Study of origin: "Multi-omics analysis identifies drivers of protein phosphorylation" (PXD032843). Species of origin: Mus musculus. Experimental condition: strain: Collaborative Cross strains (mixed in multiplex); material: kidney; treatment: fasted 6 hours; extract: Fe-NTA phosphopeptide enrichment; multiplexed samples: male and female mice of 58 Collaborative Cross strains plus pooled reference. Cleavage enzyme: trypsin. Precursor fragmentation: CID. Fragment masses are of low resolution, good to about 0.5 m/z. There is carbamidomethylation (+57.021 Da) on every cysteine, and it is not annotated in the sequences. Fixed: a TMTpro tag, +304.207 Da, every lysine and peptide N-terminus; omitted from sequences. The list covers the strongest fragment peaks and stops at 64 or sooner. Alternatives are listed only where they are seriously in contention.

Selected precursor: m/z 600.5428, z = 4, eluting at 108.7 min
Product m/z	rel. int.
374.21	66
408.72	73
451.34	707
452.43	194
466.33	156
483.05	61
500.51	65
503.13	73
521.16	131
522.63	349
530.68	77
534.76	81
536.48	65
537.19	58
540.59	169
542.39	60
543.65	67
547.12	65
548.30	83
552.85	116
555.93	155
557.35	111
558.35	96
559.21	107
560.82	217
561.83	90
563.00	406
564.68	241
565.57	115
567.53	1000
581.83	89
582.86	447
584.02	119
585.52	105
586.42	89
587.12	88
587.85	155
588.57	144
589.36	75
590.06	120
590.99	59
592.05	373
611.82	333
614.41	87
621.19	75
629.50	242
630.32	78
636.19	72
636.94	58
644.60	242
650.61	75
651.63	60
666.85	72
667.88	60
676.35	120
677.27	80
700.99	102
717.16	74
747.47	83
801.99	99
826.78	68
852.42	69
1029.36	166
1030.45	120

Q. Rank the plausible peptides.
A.
- EELAS(ph)DLEEMATSSAK, probability 0.99

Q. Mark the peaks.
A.
y(1) 451.34
y(1) iso1 452.43
y(8)++ 564.68
y(9)++ 629.50
b(3) 676.35
b(9)++ 700.99
b(4) 747.47
b(11)++ 801.99
y(12)++ 826.78
b(12)++ 852.42
b(6) 1029.36
b(6) iso1 1030.45

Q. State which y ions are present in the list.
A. y1, y8, y9 and y12.

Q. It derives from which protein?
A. Nucleolar protein 56 (Nop56, Q9D6Z1), residues 509 to 524.

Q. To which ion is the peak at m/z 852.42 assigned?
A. Peak m/z 852.42 -> b(12)++: the first 12 residues (EELASDLEEMAT), charge 2+.

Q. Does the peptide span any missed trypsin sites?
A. None present.